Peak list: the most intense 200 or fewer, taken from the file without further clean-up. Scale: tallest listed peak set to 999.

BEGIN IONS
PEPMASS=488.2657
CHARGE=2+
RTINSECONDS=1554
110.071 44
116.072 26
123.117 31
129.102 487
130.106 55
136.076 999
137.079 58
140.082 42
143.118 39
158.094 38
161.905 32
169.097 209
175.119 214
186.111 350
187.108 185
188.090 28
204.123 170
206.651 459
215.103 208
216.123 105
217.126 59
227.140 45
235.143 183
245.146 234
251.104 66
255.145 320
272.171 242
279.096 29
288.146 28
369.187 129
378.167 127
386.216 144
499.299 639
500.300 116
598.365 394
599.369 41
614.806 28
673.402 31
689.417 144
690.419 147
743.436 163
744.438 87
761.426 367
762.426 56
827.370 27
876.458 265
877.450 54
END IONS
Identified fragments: 136.08 Y immonium, 137.08 Y immonium iso1, 158.09 y1-NH3, 175.12 y1, 187.11 a2, 215.10 b2, 251.10 internal-DY-CO, 255.15 y2-NH3, 272.17 y2, 279.10 internal-DY, 369.19 y3-NH3, 378.17 b3, 386.22 y3, 499.30 y4, 500.30 y4 iso1, 598.37 y5, 599.37 y5 iso1, 761.43 y6, 762.43 y6 iso1, 876.46 y7
Potential peptides:
1) VDYVINPR | 99%
Theoretical neutral mass: 974.5185 Da; Error: -1.7 ppm; Bonds covered: 7 of 7; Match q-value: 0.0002; From protein: RCK N-terminal domain-containing protein (PF1942, Q8TZP5); Species: Pyrococcus furiosus; Precursor neutral mass: 974.517 Da; Order not shown by the fragments: none

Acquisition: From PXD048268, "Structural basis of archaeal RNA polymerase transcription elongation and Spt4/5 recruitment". The biological material was derived from Pyrococcus furiosus. Digested with trypsin. MS/MS acquired on Q Exactive HF.